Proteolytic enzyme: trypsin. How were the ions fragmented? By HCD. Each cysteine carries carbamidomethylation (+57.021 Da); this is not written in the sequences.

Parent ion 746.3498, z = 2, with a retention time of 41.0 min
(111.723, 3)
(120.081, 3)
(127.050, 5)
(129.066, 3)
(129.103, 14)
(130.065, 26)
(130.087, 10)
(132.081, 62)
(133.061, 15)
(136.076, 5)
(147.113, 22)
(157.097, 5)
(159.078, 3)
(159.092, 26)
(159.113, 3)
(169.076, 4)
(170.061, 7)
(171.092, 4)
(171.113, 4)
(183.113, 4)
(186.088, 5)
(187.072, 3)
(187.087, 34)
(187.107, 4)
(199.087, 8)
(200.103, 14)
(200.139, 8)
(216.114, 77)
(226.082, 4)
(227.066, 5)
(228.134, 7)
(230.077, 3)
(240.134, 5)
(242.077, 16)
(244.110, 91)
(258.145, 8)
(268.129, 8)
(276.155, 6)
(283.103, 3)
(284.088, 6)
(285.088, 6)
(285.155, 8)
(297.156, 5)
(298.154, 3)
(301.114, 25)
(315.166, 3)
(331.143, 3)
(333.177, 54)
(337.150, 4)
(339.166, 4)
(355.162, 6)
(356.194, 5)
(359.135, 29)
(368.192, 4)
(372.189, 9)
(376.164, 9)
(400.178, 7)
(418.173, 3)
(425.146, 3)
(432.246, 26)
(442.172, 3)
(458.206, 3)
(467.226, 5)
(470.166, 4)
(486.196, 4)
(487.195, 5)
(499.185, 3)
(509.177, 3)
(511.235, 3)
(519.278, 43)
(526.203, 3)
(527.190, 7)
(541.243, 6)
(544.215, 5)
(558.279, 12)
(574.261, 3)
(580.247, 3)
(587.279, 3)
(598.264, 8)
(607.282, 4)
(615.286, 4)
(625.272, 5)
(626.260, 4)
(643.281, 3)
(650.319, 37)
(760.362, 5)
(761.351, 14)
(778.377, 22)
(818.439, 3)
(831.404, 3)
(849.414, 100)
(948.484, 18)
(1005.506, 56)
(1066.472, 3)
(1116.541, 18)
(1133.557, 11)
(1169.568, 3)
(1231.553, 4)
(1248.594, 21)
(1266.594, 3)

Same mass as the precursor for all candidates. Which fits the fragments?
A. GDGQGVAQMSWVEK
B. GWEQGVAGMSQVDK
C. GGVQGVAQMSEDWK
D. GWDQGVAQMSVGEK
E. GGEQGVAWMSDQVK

D fits best. b and y ions matched in the spectrum: 3 for A, 3 for B, 1 for C, 17 for D and 2 for E.

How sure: 99%
Fragment ions:
* 129.103 = y1-H2O
* 130.087 = y1-NH3
* 147.113 = y1
* 157.097 = int(GV)
* 159.078 = int(GE-CO)
* 159.092 = imm(W)
* 159.113 = int(SV-CO)
* 171.113 = int(VA)
* 186.088 = int(QG)
* 187.072 = int(GE)
* 187.107 = int(SV)
* 200.103 = int(AQ)
* 216.114 = a2
* 228.134 = int(GVA)
* 244.110 = b2
* 258.145 = y2-H2O
* 276.155 = y2
* 285.155 = int(QGV)
* 301.114 = int(DQG)
* 315.166 = y3-H2O
* 331.143 = a3
* 333.177 = y3
* 356.194 = int(QGVA)
* 359.135 = b3
* 418.173 = int(AQMS)
* 432.246 = y4
* 470.166 = b4-NH3
* 487.195 = b4
* 519.278 = y5
* 526.203 = b5-H2O
* 527.190 = b5-NH3
* 544.215 = b5
* 558.279 = y11-H2O^2+
* 615.286 = a6
* 625.272 = b6-H2O
* 626.260 = b6-NH3
* 643.281 = b6
* 650.319 = y6
* 760.362 = y7-H2O
* 761.351 = y7-NH3
* 778.377 = y7
* 831.404 = y8-H2O
* 849.414 = y8
* 948.484 = y9
* 1005.506 = y10
* 1116.541 = y11-NH3
* 1133.557 = y11
* 1231.553 = y12-NH3
* 1248.594 = y12